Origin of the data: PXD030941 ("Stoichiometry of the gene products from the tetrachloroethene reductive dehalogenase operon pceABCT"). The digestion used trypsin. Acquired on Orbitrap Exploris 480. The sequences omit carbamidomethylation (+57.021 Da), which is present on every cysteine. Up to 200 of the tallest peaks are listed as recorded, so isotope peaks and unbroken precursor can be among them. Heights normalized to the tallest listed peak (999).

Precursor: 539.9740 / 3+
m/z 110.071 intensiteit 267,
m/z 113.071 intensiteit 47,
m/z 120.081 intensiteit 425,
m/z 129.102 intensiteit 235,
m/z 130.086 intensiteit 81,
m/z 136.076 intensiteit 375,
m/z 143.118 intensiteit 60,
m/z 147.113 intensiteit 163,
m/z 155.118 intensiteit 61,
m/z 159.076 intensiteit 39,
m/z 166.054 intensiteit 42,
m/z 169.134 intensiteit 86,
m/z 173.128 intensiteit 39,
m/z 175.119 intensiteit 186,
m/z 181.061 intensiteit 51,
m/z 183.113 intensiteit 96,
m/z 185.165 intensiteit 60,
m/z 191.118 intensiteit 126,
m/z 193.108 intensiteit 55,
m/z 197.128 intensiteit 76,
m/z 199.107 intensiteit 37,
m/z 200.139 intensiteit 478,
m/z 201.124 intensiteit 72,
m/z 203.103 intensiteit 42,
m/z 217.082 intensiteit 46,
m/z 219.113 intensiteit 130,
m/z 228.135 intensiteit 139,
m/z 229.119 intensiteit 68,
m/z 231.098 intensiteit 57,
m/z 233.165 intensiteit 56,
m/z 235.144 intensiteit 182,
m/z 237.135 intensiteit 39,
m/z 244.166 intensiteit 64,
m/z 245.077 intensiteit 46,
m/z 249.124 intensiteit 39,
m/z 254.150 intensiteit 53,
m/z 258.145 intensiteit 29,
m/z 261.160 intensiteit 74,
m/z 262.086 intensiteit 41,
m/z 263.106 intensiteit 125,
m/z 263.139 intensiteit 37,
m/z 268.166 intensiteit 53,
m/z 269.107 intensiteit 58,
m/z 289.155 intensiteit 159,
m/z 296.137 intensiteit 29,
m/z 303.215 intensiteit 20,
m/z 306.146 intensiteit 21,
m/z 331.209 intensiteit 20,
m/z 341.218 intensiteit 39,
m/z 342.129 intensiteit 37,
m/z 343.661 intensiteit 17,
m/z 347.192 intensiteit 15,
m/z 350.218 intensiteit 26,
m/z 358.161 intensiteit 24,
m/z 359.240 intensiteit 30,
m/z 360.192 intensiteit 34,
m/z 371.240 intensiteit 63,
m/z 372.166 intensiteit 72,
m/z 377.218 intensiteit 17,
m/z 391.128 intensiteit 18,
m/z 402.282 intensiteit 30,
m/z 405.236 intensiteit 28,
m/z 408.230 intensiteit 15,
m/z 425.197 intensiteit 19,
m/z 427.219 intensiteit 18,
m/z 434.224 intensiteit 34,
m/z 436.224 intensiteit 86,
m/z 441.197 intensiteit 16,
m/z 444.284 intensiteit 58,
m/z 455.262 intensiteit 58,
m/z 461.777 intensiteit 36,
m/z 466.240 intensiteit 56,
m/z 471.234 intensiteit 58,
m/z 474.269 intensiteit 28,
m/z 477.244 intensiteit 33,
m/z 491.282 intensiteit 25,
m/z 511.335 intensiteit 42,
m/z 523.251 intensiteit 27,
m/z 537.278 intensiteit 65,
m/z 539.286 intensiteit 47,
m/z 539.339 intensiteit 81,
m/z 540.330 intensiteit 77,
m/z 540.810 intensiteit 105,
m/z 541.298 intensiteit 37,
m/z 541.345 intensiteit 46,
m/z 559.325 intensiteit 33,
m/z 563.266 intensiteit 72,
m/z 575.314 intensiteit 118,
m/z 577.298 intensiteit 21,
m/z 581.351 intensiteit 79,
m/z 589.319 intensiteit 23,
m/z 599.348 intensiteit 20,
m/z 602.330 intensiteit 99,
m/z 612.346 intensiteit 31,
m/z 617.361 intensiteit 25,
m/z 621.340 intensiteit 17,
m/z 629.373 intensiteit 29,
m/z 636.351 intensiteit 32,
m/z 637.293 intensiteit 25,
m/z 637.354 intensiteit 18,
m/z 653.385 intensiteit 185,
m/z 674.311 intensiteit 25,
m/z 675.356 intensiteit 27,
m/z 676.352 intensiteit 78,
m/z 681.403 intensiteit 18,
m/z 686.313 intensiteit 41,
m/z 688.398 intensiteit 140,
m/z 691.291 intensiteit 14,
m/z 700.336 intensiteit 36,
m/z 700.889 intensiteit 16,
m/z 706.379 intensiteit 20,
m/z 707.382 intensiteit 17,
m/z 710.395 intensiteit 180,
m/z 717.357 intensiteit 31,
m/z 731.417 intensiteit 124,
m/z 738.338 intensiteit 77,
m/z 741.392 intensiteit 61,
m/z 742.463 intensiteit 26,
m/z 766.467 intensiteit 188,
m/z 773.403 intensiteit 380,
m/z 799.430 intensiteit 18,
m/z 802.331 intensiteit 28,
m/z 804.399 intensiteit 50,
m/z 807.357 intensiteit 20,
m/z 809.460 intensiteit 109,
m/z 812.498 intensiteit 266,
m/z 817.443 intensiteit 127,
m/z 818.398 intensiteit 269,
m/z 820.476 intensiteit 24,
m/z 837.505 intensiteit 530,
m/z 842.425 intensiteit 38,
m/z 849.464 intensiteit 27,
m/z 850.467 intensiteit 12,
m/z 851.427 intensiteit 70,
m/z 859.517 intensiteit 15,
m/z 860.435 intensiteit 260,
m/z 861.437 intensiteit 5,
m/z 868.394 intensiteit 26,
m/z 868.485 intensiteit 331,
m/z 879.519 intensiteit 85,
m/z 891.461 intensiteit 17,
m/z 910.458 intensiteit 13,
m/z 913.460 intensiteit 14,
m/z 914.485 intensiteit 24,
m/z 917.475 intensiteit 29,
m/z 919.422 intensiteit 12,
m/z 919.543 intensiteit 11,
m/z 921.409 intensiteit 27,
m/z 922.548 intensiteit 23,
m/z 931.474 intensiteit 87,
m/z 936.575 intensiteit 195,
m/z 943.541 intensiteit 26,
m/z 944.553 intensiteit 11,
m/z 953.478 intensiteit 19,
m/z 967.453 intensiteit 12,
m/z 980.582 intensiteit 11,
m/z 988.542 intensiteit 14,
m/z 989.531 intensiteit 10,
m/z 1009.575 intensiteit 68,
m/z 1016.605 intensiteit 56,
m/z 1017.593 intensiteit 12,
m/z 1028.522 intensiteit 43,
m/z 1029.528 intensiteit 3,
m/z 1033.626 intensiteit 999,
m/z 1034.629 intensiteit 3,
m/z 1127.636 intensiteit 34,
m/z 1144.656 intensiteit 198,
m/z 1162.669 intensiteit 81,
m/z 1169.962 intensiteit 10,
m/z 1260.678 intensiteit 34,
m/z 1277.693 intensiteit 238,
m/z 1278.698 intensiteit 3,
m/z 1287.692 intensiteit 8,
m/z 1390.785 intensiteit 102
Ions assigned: 175.119 y1, 303.215 y2, 402.282 y3, 653.385 y5, 766.467 y6, 837.505 y7, 936.575 y8, 1033.626 y9, 1162.669 y10, 1277.693 y11, 1390.785 y12, 228.135 b2, 341.218 b3, 820.476 y7-NH3, 919.543 y8-NH3, 1016.605 y9-NH3, 1144.656 y10-H2O, 1260.678 y11-NH3, 200.139 a2, 809.460 p++, 268.166 int(PVA), 342.129 int(DEP), 358.161 int(IDE), 441.197 int(DEPV), 110.071 imm. H, 1034.629 y9 isotope, 1278.698 y11 isotope
First choice: NLIDEPVAINHVKR (confidence 99%)
Precursor mass error: +0.2 ppm | Share of listed intensity explained: 32% | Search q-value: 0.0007 | Observed mass: 1616.900 Da
Probably mixed in: YVTDFPNPK/2 at m/z 540.77, with 147.113 y1, 244.166 y2, 263.139 b2, 455.262 y4, 602.330 y5, 717.357 y6, 917.475 y8